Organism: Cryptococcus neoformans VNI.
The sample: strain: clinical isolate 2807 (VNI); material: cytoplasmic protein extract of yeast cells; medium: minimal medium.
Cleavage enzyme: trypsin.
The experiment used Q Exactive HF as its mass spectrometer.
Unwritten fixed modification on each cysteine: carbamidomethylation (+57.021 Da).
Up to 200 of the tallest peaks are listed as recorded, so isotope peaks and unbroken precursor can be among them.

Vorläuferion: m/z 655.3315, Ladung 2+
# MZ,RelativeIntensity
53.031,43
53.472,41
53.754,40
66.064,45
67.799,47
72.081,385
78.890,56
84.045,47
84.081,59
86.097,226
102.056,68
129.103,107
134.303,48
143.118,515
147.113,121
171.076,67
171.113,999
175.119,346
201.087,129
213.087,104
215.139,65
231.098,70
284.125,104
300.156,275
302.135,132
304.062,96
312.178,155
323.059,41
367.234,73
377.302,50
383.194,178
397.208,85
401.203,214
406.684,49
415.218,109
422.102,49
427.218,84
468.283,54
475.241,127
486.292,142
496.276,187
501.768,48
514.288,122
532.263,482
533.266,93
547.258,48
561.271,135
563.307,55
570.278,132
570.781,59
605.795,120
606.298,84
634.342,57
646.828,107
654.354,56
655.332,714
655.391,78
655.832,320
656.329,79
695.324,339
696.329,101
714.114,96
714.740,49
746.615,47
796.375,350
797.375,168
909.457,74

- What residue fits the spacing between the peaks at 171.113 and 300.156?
  The peaks are 129.043 apart, matching glutamate (E) with residue mass 129.043.

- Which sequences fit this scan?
  VAETLTYGYHR (prob. 99%)

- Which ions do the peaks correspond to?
  175.119 is y_1 | 312.178 is y_2 | 475.241 is y_3 | 532.263 is y_4 | 695.324 is y_5 | 796.375 is y_6 | 909.457 is y_7 | 570.278 is y_9(2+) | 605.795 is y_10(2+) | 171.113 is b_2 | 300.156 is b_3 | 401.203 is b_4 | 514.288 is b_5 | 561.271 is y_9-H2O(2+) | 383.194 is b_4-H2O | 496.276 is b_5-H2O | 143.118 is a_2 | 486.292 is a_5 | 655.332 is prec(2+) | 201.087 is internal AE | 213.087 is internal ET-H2O | 215.139 is internal TL | 231.098 is internal ET | 284.125 is internal AET-H2O | 302.135 is internal AET | 415.218 is internal AETL | 72.081 is imm V | 84.045 is imm E-H2O | 86.097 is imm L/I | 102.056 is imm E | 533.266 is y_4 isotope | 570.781 is y_9(2+) isotope | 606.298 is y_10(2+) isotope | 655.832 is prec(2+) isotope | 656.329 is prec(2+) 2nd isotope | 696.329 is y_5 isotope | 797.375 is y_6 isotope

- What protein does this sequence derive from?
  UDP-glucuronic acid decarboxylase 1 (CNAG_03322, J9VQK9), residues 236 to 246.

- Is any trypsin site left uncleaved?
  None.

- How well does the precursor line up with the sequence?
  +1.7 ppm, based on a calculated m/z of 655.3304.

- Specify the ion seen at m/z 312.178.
  The ion at m/z 312.178 is y_2, corresponding to the last 2 residues (HR), charge 1+.